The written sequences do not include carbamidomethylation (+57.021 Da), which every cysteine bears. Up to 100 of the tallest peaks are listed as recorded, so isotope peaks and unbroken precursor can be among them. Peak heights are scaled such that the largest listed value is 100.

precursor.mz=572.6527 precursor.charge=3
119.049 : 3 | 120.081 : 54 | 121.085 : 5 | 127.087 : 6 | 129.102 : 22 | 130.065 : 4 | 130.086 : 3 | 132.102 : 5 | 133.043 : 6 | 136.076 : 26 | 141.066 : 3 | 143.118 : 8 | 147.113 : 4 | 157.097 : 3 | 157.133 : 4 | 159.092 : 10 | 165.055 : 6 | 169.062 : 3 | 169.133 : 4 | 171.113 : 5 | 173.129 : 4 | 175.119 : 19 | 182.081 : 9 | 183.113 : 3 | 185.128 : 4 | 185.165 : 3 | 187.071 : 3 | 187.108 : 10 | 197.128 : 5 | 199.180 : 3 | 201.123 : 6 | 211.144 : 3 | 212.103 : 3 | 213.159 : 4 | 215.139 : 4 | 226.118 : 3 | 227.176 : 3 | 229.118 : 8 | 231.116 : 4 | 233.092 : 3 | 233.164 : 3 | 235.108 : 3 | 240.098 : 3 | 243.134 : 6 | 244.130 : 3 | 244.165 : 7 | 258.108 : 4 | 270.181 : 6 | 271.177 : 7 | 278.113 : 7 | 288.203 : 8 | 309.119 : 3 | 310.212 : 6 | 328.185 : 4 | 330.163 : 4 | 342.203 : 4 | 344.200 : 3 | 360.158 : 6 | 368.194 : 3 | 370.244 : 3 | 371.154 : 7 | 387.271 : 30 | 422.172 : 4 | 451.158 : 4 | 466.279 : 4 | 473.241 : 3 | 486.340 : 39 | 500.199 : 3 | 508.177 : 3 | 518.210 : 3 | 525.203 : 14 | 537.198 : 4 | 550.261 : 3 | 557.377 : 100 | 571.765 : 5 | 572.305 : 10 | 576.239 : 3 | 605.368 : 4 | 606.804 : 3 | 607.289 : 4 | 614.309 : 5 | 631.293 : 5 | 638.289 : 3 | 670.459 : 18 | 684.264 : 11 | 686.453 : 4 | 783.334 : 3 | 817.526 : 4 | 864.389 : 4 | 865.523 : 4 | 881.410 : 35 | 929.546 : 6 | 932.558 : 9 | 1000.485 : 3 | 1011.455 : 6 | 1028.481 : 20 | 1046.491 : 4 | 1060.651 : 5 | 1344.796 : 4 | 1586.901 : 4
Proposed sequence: EGANNGLKDFIAVVLR
Match probability: 99%
Formula: C76H126N22O23; Precursor mass error: -0.2 ppm; Explained intensity: 56%; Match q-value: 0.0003; Residues the ladder does not order: N5-L7
Fragment assignments:
y1 175.119
y2 288.203
y3 387.271
y4 486.340
y5 557.377
y6 670.459
y7 817.526
y8 932.558
y9 1060.651
y12 1344.796
y15 1586.901
b2 187.071
b3 258.108
b10 1046.491
y2-NH3 271.177
y3-NH3 370.244
b2-H2O 169.062
b3-H2O 240.098
b6-H2O 525.203
b7-H2O 638.289
b9-H2O 881.410
b10-H2O 1028.481
b12-H2O++ 606.804
b12-NH3++ 607.289
int(GL-CO) 143.118
int(IA-CO) 157.133
int(GL) 171.113
int(IA) 185.128
int(VL-CO) 185.165
int(VL) 213.159
int(KD) 244.130
int(AVV) 270.181
immonium F 120.081
immonium F M+1 121.085

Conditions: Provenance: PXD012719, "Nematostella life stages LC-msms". Origin (species): Nematostella vectensis. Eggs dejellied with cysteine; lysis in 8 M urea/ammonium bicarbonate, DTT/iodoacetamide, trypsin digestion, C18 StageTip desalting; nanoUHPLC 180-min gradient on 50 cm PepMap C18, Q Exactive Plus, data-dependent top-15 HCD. Protein cleavage by trypsin. Fragment m/z values are singly charged equivalents where a charge could be assigned, and as recorded otherwise.